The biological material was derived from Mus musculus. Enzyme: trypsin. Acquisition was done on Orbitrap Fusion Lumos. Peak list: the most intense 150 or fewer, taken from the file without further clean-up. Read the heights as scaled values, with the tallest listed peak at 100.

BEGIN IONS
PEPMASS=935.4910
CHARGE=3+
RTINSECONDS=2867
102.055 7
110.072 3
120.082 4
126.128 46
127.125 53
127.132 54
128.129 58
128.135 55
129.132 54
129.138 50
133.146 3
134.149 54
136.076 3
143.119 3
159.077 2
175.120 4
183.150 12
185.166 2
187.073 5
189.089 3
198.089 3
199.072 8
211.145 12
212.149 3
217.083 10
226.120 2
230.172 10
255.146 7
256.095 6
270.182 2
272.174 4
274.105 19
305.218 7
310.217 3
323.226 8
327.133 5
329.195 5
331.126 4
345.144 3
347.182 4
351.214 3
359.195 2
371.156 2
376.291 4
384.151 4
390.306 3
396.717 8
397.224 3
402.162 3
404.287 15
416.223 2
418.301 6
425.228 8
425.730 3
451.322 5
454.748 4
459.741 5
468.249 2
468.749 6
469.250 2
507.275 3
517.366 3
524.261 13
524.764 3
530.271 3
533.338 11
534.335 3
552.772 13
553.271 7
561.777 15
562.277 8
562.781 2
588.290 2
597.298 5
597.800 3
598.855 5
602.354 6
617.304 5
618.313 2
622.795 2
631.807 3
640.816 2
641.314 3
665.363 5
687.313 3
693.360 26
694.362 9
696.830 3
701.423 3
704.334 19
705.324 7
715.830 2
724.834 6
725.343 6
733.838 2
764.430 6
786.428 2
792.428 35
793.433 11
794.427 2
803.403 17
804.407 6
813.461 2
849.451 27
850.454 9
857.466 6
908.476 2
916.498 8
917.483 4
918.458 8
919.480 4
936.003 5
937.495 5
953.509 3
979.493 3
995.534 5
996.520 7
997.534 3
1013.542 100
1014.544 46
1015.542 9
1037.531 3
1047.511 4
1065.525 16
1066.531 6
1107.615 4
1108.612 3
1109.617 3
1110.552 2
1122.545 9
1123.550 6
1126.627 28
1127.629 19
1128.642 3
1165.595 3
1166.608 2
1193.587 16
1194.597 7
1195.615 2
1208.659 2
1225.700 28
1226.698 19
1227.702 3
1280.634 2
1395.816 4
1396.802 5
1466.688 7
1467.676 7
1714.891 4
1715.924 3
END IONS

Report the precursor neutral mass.
2803.451 Da, from (m/z − 1.00728) × 3.

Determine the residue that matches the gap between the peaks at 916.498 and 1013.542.
Spacing 97.044 -> proline (P), residue mass 97.053.

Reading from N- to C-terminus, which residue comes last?
R, arginine.

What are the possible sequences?
(tmtpro)-VEC(cam)VGSEGASEGIVLPLVSSNSGPR - very strong

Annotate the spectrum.
102.055 (imm. E), 126.128 (reporter ion), 127.125 (reporter ion), 127.132 (reporter ion), 128.129 (reporter ion), 128.135 (reporter ion), 129.132 (reporter ion), 129.138 (reporter ion), 133.146 (reporter ion), 134.149 (reporter ion), 159.077 (internal AS), 175.120 (y1+), 183.150 (internal LP-CO), 187.073 (internal EG), 189.089 (internal SE-CO), 199.072 (internal SE-H2O), 211.145 (internal LP), 212.149 (internal LP iso1), 217.083 (internal SE), 255.146 (y2-NH3+), 256.095 (internal GSE-H2O), 270.182 (internal GIV), 272.174 (y2+), 274.105 (internal GSE), 305.218 (tag ion), 310.217 (internal VLP), 329.195 (y3+), 331.126 (internal GSEG), 345.144 (internal SEGA), 376.291 (a1+), 404.287 (b1+), 416.223 (y4+), 507.275 (y10++), 530.271 (y5+), 617.304 (y6+), 618.313 (y6+ iso1), 665.363 (a3+), 687.313 (y7-NH3+), 693.360 (b3+), 694.362 (b3+ iso1), 704.334 (y7+), 764.430 (a4+), 792.428 (b4+), 793.433 (b4+ iso1), 803.403 (y8+), 804.407 (y8+ iso1), 849.451 (b5+), 850.454 (b5+ iso1), 916.498 (y9+), 995.534 (y10-H2O+), 996.520 (y10-NH3+), 1013.542 (y10+), 1014.544 (y10+ iso1), 1015.542 (y10+ iso2), 1037.531 (a7+), 1047.511 (b7-H2O+), 1065.525 (b7+), 1066.531 (b7+ iso1), 1122.545 (b8+), 1123.550 (b8+ iso1), 1126.627 (y11+), 1127.629 (y11+ iso1), 1128.642 (y11+ iso2), 1165.595 (a9+), 1166.608 (a9+ iso1), 1193.587 (b9+), 1194.597 (b9+ iso1), 1208.659 (y12-NH3+), 1225.700 (y12+), 1226.698 (y12+ iso1), 1227.702 (y12+ iso2), 1280.634 (b10+), 1395.816 (y14+), 1466.688 (b12+)

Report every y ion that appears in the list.
y1, y2, y3, y4, y5, y6, y7, y8, y9, y10, y11, y12 and y14.

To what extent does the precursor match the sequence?
Using the theoretical m/z of 935.4855, one obtains an error of +5.9 ppm.

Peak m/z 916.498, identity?
Peak at m/z 916.498, assigned y9+: the last 9 residues (LVSSNSGPR), charge 1+.

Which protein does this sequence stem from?
Intercellular adhesion molecule 5 (Icam5, Q60625), residues 605 to 629.